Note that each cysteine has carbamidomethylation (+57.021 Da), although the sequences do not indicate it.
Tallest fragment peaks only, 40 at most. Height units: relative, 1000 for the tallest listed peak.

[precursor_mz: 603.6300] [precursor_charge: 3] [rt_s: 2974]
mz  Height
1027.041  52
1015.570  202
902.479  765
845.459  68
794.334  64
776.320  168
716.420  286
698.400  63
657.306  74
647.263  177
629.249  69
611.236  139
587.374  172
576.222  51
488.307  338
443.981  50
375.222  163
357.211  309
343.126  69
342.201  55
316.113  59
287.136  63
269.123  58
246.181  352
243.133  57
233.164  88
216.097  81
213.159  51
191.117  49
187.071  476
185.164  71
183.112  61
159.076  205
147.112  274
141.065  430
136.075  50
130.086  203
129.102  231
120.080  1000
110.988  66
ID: ADSSSQAFIGEEVLEVK, 90%
Precursor error: -8.7 ppm | Bonds covered: 12 of 16 | Taxon: Homo sapiens | Neutral mass: 1807.868 Da | Order taken from the database: A1-D2, S3-Q6
What each peak is: 120.080 -> F immonium; 129.102 -> y1-H2O; 130.086 -> y1-NH3; 147.112 -> y1; 159.076 -> a2; 185.164 -> int. VL-CO; 187.071 -> b2; 213.159 -> int. VL; 216.097 -> int. SQ; 243.133 -> int. LE; 246.181 -> y2; 269.123 -> int. SQA-H2O; 287.136 -> int. SQA; 316.113 -> int. GEE; 342.201 -> int. EVL; 343.126 -> b4-H2O; 357.211 -> y3-H2O; 375.222 -> y3; 488.307 -> y4; 576.222 -> b6; 587.374 -> y5; 629.249 -> b7-H2O; 647.263 -> b7; 698.400 -> y6-H2O; 716.420 -> y6; 776.320 -> b8-H2O; 794.334 -> b8; 845.459 -> y7; 902.479 -> y8; 1015.570 -> y9

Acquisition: organism=Homo sapiens. Fragmentation method: HCD.